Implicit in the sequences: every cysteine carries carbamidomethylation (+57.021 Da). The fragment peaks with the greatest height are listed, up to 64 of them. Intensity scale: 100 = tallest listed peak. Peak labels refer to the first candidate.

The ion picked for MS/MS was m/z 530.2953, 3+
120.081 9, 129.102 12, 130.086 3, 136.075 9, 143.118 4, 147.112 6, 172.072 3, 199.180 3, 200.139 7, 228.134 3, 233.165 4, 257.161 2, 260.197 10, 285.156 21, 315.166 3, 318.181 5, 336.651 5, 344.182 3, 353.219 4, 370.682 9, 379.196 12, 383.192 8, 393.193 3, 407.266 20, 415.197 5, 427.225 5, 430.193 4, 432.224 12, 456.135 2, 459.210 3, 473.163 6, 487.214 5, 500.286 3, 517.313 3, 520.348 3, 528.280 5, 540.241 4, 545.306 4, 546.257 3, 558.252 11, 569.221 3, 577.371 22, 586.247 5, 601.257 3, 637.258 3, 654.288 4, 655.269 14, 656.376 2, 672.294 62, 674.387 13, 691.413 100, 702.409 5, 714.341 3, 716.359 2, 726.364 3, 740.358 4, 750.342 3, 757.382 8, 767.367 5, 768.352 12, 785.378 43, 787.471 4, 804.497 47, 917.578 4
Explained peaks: 147.11 = y1 +K, 260.20 = y2 +L, 407.27 = y3 +F, 520.35 = y4 +L, 577.37 = y5 +G, 691.41 = y6 +N, 804.50 = y7 +I, 917.58 = y8 +I, 200.14 = b2 +AK, 315.17 = b3 +D, 430.19 = b4 +N(+0.98), 487.21 = b5 +G, 558.25 = b6 +A, 672.29 = b7 +N, 336.65 = b7^2, 785.38 = b8 +I, 393.19 = b8^2, 129.10 = y1-18, 130.09 = y1-17, 674.39 = y6-17, 787.47 = y7-17, 540.24 = b6-18, 654.29 = b7-18, 655.27 = b7-17, 767.37 = b8-18, 768.35 = b8-17, 757.38 = a8, 172.07 = NG internal, 228.13 = NI internal, 285.16 = ING internal, 318.18 = GLF internal, 432.22 = NGLF internal, 120.08 = imm(F)
Sequence: AKDN(+0.98)GANIINGLFLK (confidence 0.99)
Modifications: deamidation on N4
Molecular formula: C71H117N19O22
Theoretical neutral mass: 1587.8621 Da
Precursor mass error: +1.3 ppm
Backbone bonds with an ion: 13 of 14
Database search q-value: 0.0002
Source protein: Geranylgeranyl diphosphate reductase, chloroplastic (KIW84_041657, A0A9D4XD85)
Observed mass: 1587.864 Da

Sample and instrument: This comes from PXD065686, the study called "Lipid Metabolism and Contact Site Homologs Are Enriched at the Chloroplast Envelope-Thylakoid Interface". This sample is of Lathyrus oleraceus origin. Experimental condition: material: chloroplast membrane fraction; extract: sucrose gradient membrane fraction, in-gel tryptic digest. The protease used was trypsin. The instrument used was Orbitrap Eclipse.